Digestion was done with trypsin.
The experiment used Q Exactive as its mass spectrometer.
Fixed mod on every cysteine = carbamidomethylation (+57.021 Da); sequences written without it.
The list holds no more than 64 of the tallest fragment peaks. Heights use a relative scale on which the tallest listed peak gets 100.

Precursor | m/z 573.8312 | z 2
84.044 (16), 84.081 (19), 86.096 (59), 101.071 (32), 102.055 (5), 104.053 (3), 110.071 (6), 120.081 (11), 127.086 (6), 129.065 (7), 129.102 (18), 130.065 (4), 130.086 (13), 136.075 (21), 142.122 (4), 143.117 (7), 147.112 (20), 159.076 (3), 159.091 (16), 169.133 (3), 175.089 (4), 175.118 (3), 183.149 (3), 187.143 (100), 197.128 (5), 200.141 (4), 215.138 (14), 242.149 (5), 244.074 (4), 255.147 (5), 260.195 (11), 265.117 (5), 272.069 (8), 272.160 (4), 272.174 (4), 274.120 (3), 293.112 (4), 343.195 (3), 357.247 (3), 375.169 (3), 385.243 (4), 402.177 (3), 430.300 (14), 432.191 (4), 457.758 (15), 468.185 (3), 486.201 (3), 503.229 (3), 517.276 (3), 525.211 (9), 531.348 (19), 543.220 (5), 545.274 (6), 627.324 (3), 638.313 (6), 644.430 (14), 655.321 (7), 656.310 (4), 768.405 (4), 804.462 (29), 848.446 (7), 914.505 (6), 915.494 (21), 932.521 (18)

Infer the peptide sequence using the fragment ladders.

The precursor, m/z 573.8312 with charge state 2+, has neutral mass 1145.648 Da.

From the C-terminus, the y series, with water plus one proton (19.018) as its origin:
y1 147.112: +128.094 = K
y2 260.195: +113.083 = L/I
y4 430.300: +170.105 = a gap that may be A + V, or G + L/I (this step gives no order)
y5 531.348: +101.048 = T
y6 644.430: +113.082 = L/I
y7 804.462: +160.032 = C(+57.02)
y8 932.521: +128.059 = Q
Taking the last y ion from MH+ leaves 214.13 = a gap that may be L/I + T (this step gives no order)

Take a proton (1.007) as the start and read the b series from the N-terminus:
b2 215.138: +214.131 = a gap that may be L/I + T (this step gives no order)
b3 343.195: +128.057 = Q
b4 503.229: +160.034 = C(+57.02)

That gives <gap 214.131>QCLT<gap 170.105>LK; these steps do not settle the rest. L stands for leucine or isoleucine, which have the same mass.

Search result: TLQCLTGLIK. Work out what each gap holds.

TL accounts for the 214.131 gap (calc. 214.132).
GL accounts for the 170.105 gap (calc. 170.106).
Total: 1145.648 Da calculated, 1145.648 Da from the precursor.

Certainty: 0.99
Peak assignments: 147.112 y1 | 260.195 y2 | 430.300 y4 | 531.348 y5 | 644.430 y6 | 804.462 y7 | 932.521 y8 | 215.138 b2 | 343.195 b3 | 503.229 b4 | 129.102 y1-H2O | 130.086 y1-NH3 | 914.505 y8-H2O | 915.494 y8-NH3 | 457.758 y8-H2O^2 | 197.128 b2-H2O | 486.201 b4-NH3 | 187.143 a2 | 159.076 internal TG | 242.149 internal LQ | 272.160 internal LTG | 274.120 internal CL | 375.169 internal CLT | 385.243 internal LTGL | 402.177 internal LQC | 432.191 internal CLTG | 84.044 immonium Q-NH3 | 84.081 immonium K-NH3 | 86.096 immonium L/I | 101.071 immonium Q